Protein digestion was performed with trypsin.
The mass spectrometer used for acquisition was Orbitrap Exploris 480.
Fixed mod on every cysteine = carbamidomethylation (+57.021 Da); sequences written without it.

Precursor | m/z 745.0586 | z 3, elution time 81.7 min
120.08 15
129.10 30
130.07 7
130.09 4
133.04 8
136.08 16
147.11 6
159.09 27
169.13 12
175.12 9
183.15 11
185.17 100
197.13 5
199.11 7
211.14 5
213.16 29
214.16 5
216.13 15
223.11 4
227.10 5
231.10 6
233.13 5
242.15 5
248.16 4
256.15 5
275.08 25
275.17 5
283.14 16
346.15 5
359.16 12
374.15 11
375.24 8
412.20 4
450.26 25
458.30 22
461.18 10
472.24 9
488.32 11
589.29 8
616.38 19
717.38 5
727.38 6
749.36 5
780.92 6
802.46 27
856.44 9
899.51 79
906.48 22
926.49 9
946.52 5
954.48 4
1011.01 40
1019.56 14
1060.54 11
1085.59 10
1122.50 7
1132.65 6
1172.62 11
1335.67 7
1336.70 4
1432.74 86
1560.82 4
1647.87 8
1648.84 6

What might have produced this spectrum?
IVGGCVSKPYSWPWQISLR [0.99]

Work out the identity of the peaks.
- 175.12: y1
- 375.24: y3
- 488.32: y4
- 616.38: y5
- 802.46: y6
- 899.51: y7
- 450.26: y7++
- 1085.59: y8
- 1172.62: y9
- 1432.74: y11
- 780.92: y12++
- 1647.87: y13
- 1011.01: y17++
- 1060.54: y18++
- 213.16: b2
- 185.17: a2
- 216.13: int(SK)
- 242.15: int(QI)
- 275.08: int(GGC)
- 374.15: int(VGGC)
- 412.20: int(PWQ)
- 133.04: imm(C(cam))
- 136.08: imm(Y)
- 159.09: imm(W)
Probably mixed in: TEQLISMMVPITK (2+), giving y1 147.11, b2 231.10, y2 248.16, b3 359.16, y4 458.30, b4 472.24, y8 906.48, y9 1019.56, y10 1132.65